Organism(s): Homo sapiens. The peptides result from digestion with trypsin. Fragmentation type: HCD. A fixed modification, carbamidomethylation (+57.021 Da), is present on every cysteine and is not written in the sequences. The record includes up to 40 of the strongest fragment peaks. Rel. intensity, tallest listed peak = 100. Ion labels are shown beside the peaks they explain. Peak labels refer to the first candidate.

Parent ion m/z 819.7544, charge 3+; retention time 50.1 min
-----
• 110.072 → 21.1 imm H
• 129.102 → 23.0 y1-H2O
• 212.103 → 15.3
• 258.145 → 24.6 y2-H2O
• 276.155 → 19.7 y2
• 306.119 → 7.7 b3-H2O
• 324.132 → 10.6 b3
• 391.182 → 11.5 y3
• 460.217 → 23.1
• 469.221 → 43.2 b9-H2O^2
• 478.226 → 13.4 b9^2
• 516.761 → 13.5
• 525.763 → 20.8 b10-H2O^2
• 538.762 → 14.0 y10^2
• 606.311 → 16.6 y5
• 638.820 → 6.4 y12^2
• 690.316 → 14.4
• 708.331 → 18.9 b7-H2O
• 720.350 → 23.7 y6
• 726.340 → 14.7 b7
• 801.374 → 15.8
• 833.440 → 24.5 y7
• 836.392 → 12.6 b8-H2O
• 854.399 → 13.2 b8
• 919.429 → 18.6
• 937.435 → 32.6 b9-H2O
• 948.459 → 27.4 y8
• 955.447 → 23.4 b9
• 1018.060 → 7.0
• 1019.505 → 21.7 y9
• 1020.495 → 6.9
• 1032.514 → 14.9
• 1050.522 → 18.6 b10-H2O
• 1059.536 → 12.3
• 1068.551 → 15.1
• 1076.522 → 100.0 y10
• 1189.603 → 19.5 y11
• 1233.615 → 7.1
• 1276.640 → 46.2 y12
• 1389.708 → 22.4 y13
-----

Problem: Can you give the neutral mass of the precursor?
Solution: Neutral mass: 2456.241 Da; formula: (m/z − 1.00728) × 3.

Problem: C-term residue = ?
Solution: Lysine, K.

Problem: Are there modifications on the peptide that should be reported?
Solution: None to report.

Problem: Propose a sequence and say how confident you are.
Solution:
- EGHTSTIQTLLSLGADINSKDEK (99%)